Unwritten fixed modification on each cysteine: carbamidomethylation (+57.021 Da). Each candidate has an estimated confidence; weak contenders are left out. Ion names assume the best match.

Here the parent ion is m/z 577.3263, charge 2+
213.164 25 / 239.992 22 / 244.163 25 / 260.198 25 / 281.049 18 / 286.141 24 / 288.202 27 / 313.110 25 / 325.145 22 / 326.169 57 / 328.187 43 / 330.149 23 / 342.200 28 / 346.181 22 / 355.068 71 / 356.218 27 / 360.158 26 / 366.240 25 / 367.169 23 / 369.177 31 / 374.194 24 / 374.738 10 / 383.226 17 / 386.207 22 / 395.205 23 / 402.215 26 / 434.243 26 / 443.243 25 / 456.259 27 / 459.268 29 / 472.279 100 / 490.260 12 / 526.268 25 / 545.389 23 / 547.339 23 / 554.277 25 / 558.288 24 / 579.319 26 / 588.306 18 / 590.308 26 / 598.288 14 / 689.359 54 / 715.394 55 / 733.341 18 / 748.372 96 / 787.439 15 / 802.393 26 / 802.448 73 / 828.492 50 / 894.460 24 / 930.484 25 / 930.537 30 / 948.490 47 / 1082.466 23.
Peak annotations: [(260.198, "y2"), (472.279, "y4"), (715.394, "y6"), (828.492, "y7"), (326.169, "b3"), (554.277, "b5"), (894.460, "b8"), (456.259, "y8-H2O 2+")]
Proposed peptide: (pyro)-QITIDKPDIK
Match confidence: 99%
Mods: cyclisation to pyroglutamate on the N-terminus
Elemental formula: C52H88N12O17
Theoretical neutral mass: 1152.6390 Da
Error: -0.9 ppm
Explained intensity: 22%
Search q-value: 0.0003
Observed mass: 1152.638 Da
Order taken from the database: Q1-T3, P7-D8, I9-K10

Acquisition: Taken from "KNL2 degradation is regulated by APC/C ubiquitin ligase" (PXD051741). The biological source of the sample is Arabidopsis thaliana. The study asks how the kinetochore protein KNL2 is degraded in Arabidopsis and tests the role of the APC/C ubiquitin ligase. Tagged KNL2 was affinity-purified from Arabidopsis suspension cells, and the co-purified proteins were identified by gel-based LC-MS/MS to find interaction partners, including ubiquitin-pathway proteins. Sample conditions: extract: IgG bead affinity purification, in-gel tryptic digest. The peptides result from digestion with trypsin. MS instrument: maXis.